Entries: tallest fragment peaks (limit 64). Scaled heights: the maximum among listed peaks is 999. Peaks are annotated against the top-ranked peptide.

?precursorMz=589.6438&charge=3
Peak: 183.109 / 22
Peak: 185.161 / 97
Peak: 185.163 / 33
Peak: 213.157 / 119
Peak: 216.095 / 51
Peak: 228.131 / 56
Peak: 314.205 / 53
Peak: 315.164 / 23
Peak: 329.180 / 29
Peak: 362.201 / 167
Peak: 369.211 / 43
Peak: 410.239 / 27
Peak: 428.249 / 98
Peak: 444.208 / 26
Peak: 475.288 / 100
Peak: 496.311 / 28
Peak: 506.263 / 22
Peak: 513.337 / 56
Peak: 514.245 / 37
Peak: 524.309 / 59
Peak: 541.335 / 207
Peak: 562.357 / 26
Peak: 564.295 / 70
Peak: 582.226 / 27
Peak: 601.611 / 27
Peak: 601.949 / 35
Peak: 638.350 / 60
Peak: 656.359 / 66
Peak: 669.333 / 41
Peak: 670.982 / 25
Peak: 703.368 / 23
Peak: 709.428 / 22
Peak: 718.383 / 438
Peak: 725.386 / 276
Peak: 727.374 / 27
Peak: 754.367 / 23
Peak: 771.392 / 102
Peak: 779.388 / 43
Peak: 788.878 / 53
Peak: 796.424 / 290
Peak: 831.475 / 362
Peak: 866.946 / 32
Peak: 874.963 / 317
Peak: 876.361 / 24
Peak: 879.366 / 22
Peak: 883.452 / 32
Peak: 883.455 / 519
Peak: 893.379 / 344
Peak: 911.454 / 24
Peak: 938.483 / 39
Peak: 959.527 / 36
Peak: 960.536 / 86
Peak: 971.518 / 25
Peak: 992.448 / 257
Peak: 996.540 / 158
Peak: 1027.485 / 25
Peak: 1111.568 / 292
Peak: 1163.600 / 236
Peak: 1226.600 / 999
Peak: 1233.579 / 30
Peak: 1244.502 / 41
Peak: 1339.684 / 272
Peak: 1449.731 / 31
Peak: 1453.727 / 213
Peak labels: y4+ = 362.201; y5+ = 475.288; y6+ = 638.350; y7+ = 725.386; y8+ = 796.424; y9+ = 883.452; y10+ = 996.540; y11+ = 1111.568; y12+ = 1226.600; y13+ = 1339.684; y14+ = 1453.727; y14++ = 727.374; b2+ = 213.157; b3+ = 314.205; b4+ = 428.249; b5+ = 541.335; b6+ = 656.359; b7+ = 771.392; b9+ = 971.518; y8-NH3+ = 779.388; b4-H2O+ = 410.239; b5-NH3+ = 524.309; b7-NH3+ = 754.367; a2+ = 185.163; internal-TNLD = 444.208
Proposed sequence: LVTNLDDLSASYLGSAK (prob. 99%)
Modified residues: none | Elemental formula: C77H127N19O28 | Error: -0.1 ppm | Share of listed intensity explained: 51% | Bond coverage: 12 of 16 | Protein match: Thermosome subunit alpha (CPM_1359, A0A1N5VEY8) | Residues: 329-345 | Organism: Cuniculiplasma divulgatum | Measured neutral mass: 1765.910 Da | Order taken from the database: L1-V2, G14-K17

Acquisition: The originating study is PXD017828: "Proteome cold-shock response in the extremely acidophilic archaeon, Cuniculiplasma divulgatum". organism=Cuniculiplasma divulgatum. Recorded for this sample: strain: S5 (JCM 30642T); material: cells; medium: modified DSMZ medium 88. Proteins were cut into peptides with trypsin.